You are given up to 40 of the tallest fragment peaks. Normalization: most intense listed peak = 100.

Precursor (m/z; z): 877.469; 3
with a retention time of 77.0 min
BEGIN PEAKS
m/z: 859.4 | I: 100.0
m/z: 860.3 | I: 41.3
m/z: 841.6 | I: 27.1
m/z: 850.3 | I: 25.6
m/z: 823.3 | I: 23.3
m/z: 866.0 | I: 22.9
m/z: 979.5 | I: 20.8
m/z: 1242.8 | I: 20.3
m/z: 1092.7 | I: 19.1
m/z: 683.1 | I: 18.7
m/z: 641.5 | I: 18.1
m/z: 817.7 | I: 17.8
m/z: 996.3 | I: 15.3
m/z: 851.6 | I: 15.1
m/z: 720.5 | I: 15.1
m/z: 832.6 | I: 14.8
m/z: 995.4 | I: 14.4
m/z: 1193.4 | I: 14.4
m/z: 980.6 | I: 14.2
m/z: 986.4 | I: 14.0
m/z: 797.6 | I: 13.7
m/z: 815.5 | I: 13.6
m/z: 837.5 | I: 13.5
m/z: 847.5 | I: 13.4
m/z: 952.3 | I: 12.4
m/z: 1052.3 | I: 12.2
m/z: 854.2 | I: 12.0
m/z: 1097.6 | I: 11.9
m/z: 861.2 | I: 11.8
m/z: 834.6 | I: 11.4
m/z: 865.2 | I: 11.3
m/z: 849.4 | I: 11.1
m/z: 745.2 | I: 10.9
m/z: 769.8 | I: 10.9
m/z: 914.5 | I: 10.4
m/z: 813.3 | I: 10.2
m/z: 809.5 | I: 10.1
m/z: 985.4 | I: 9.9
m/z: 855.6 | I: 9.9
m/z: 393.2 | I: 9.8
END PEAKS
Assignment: GEIDLLSSVAAQAALVIENTELM(+15.99)VK
Confidence in the match: strong
Other contenders: none
Explained intensity: 42%; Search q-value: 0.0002; Measured neutral mass: 2629.385 Da
Fragment matches:
y3 393.2
b6 641.5
b15^2 720.5
b8 815.5
b17-H2O^2 817.7
y16^2 859.4
b9 914.5
y18^2 952.3
y8 979.5
y8 13C 980.6
y20^2 1052.3
y9 1092.7
b23^2 1193.4
b24^2 1242.8

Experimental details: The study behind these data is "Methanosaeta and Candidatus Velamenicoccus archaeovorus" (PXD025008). Conditions of this sample: run type: fraction series; organism: Methanosaeta and Candidatus Velamenicoccus archaeovorus (enrichment culture); material: cells; medium: methanogenic medium with limonene as carbon source; extract: 10 000 S pellet (10kS cells); fraction: gel slice 01. The digestion used trypsin. Measured on LTQ Orbitrap Velos (CID). MS2 resolution: low (0.5 m/z tolerance).